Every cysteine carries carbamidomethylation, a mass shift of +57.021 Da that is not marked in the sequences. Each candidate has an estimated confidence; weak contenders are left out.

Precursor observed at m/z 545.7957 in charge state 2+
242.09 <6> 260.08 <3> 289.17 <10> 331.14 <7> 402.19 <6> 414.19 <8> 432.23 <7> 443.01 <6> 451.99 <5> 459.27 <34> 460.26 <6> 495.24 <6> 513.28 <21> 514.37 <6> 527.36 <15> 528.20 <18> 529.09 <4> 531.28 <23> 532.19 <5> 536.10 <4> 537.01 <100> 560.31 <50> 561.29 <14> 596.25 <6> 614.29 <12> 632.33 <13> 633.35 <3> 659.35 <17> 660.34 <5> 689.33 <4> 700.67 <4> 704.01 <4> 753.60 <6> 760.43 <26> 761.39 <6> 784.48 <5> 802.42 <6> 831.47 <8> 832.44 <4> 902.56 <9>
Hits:
* STAATVTGINR (99%)
Molecular formula: C44H79N15O17 | Monoisotopic mass: 1089.5778 Da | Error: -0.9 ppm | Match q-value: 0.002 | Protein match: Antigen 43 (flu, P39180) | Position in protein: 317-327 | Neutral mass: 1089.577 Da | Order not fixed by the main ion series: S1-T2, N10-R11
Peak identities: 289.17 y2, 402.19 y3, 459.27 y4, 560.31 y5, 659.35 y6, 760.43 y7, 831.47 y8, 902.56 y9, 260.08 b3, 331.14 b4, 432.23 b5, 531.28 b6, 632.33 b7, 689.33 b8, 802.42 b9, 242.09 b3-18, 414.19 b5-18, 513.28 b6-18, 614.29 b7-18, 784.48 b9-18, 537.01 prec-18^2, 460.26 y4 isotope, 514.37 b6-18 isotope, 532.19 b6 isotope, 561.29 y5 isotope, 633.35 b7 isotope, 660.34 y6 isotope, 761.39 y7 isotope, 832.44 y8 isotope

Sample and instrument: Species sampled: Escherichia coli. Experimental condition: method: C18 nanoLC, Orbitrap Fusion Lumos, positive mode, DDA CID. Digested with trypsin. Fragmentation technique: CID. Expect fragment mass errors of up to 0.5 m/z.